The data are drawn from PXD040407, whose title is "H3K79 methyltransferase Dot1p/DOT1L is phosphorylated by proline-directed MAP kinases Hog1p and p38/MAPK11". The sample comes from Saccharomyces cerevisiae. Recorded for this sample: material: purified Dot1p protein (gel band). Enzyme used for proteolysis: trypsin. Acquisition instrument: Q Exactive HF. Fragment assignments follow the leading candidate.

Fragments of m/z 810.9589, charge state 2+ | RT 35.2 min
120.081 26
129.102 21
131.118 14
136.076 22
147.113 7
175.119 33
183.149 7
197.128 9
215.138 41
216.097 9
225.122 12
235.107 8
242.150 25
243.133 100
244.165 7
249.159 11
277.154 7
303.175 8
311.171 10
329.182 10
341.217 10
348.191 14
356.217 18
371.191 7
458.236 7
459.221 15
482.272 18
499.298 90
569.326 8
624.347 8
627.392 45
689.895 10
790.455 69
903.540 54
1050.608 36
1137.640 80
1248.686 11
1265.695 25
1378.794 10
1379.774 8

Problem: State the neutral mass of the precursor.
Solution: 1619.903 Da [(m/z − 1.00728) × 2].

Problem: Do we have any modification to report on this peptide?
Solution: No, nothing to report.

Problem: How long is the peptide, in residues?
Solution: Its length is 13 residues.

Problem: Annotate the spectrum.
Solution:
ion	m/z
b2	243.13
y4	499.30
y9	1137.64
y6	790.46
y7	903.54
y5	627.39
a2	215.14
y8	1050.61
y1	175.12
Imm-F	120.08
int LQ	242.15
y10	1265.70
Imm-Y	136.08
b3	356.22
y4-NH3	482.27
int SFL	348.19
b2-H2O	225.12
int LY-CO	249.16
int LQS-H2O	311.17
y11	1378.79
y11++	689.90
int LQS	329.18
int PV	197.13
int QS	216.10
y2	303.18
y9++	569.33
int SF	235.11
y10-H2O++	624.35
int LY	277.15
int ELQ	371.19

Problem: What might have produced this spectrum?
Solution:
#1 LELQSFLYKPVQR (confident)

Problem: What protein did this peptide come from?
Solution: Cell division control protein 24 (CDC24, P11433), residues 401 to 413.

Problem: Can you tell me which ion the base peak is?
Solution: m/z 243.133: b2, the first 2 residues (LE), charge 1+.

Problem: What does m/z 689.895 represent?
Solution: What appears at m/z 689.895 is y11++, namely the last 11 residues (LQSFLYKPVQR), charge 2+.

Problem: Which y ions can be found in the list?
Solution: y1, y2, y4, y5, y6, y7, y8, y9, y10 and y11.